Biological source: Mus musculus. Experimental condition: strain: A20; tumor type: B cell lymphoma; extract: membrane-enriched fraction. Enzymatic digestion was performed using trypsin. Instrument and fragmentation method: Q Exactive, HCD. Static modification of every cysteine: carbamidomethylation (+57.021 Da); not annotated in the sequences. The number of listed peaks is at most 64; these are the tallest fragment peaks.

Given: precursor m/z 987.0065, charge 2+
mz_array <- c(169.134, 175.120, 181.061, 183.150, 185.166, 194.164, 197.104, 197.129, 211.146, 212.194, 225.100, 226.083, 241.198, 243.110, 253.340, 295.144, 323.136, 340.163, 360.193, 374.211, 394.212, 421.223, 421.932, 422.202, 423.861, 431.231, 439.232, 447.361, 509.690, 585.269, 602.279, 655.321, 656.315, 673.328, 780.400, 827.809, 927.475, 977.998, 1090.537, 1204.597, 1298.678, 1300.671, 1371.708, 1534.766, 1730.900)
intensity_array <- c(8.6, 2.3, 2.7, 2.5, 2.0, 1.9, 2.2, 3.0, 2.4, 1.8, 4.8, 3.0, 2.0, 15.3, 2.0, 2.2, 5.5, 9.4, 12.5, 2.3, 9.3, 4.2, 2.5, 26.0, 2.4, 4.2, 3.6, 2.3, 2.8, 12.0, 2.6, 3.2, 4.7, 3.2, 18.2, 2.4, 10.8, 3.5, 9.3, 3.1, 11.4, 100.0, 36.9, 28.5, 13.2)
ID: QNPVYAPLYFPEELHR
Probability: 99%
Other candidates: n/a
Modifications: none; Calculated mass: 1971.9843 Da; Precursor mass error: +7.2 ppm; Matched intensity: 86%; Bond coverage: 9 of 15; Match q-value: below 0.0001
Explained peaks:
169.134 int PV-CO
175.120 y_1
183.150 int PL-CO
197.129 int PV
211.146 int PL
225.100 b_2-H2O
226.083 b_2-NH3
243.110 b_2
323.136 b_3-NH3
340.163 b_3
360.193 int PVY
374.211 int PLY
421.223 b_4-H2O
422.202 b_4-NH3
431.231 int PVYA
439.232 b_4
585.269 b_5-NH3
655.321 b_6-H2O
656.315 b_6-NH3
673.328 b_6
780.400 y_6
927.475 y_7
977.998 prec-H2O^2
1090.537 y_8
1300.671 y_10
1371.708 y_11
1534.766 y_12
1730.900 y_14